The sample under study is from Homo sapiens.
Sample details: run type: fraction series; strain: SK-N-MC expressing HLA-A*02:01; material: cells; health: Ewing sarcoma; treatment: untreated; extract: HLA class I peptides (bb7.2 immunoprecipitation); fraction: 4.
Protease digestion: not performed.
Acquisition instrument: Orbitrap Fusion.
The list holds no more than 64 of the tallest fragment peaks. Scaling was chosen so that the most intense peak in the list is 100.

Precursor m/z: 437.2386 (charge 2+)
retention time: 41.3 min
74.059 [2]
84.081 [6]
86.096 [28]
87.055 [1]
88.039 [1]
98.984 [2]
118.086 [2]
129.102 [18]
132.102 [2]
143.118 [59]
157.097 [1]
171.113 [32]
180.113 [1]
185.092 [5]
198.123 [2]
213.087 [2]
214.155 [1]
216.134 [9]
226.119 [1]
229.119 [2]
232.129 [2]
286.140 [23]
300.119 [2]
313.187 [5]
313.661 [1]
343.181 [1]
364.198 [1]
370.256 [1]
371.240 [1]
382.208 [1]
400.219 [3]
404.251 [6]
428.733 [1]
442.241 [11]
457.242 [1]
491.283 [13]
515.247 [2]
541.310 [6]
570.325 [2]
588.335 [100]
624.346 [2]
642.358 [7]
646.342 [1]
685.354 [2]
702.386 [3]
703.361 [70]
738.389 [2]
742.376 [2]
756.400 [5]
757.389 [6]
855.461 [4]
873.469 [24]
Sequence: GLDPSKSGL, probability 99%
Formula: C37H64N10O14 | Calculated mass: 872.4603 Da | Precursor mass error: +2.6 ppm | Matched intensity: 83% | Cleavages seen: 6 of 8 | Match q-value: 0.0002 | Protein: Zinc finger protein 703 (ZNF703, Q9H7S9) | Species: Homo sapiens
What each peak is: 84.081 Imm-K-NH3 | 86.096 Imm-L/I | 88.039 Imm-D | 132.102 y_1 | 143.118 a_2 | 157.097 int. PS-CO | 171.113 b_2 | 185.092 int. PS | 198.123 int. SK-H2O | 213.087 int. DP | 216.134 int. SK | 229.119 int. LD | 286.140 b_3 | 300.119 int. DPS | 313.187 int. PSK | 343.181 b_7(2+) | 400.219 int. PSKS | 404.251 y_4 | 457.242 int. PSKSG | 491.283 y_5 | 570.325 y_6-H2O | 588.335 y_6 | 685.354 b_7 | 703.361 y_7 | 742.376 b_8 | 873.469 p